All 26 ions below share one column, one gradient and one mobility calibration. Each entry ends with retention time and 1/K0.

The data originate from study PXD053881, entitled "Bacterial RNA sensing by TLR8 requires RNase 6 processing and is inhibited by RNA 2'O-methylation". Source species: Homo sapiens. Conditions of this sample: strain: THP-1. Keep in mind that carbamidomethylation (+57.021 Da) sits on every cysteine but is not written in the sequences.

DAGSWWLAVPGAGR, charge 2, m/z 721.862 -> 1/K0 0.960, RT 81.8 min
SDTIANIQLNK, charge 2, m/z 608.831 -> 1/K0 0.900, RT 40.4 min
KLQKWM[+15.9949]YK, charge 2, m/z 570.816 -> 1/K0 0.910, RT 10.8 min
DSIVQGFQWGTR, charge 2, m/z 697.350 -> 1/K0 0.957, RT 69.0 min
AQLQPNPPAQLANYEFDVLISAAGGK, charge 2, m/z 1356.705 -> 1/K0 1.382, RT 91.4 min
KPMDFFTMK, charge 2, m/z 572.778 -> 1/K0 0.870, RT 51.6 min
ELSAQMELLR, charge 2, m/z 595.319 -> 1/K0 0.892, RT 57.4 min
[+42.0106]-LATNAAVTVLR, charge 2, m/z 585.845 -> 1/K0 0.945, RT 57.2 min
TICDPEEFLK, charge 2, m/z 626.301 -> 1/K0 0.923, RT 59.5 min
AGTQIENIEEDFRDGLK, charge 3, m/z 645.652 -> 1/K0 0.850, RT 71.7 min
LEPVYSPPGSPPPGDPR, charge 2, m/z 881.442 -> 1/K0 1.063, RT 44.4 min
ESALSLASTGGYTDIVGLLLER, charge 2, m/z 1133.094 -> 1/K0 1.261, RT 93.9 min
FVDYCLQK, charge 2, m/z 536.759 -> 1/K0 0.846, RT 33.6 min
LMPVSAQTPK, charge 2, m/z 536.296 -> 1/K0 0.871, RT 24.2 min
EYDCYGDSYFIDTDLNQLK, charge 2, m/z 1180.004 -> 1/K0 1.263, RT 79.7 min
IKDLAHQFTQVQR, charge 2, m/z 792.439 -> 1/K0 1.026, RT 29.0 min
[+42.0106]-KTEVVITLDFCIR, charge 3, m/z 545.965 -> 1/K0 0.848, RT 55.1 min
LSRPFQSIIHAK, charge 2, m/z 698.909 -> 1/K0 1.006, RT 30.5 min
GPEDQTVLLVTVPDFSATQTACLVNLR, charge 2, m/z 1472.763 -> 1/K0 1.426, RT 90.1 min
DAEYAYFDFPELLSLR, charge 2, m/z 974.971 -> 1/K0 1.154, RT 94.1 min
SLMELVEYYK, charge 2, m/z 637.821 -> 1/K0 0.939, RT 77.8 min
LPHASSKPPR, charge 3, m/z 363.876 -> 1/K0 0.716, RT 4.6 min
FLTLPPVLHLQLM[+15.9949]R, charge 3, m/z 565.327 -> 1/K0 0.812, RT 83.6 min
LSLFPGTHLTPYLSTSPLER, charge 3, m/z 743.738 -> 1/K0 0.887, RT 81.3 min
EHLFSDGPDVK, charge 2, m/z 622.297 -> 1/K0 0.915, RT 27.5 min
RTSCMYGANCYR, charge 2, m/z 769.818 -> 1/K0 0.995, RT 14.4 min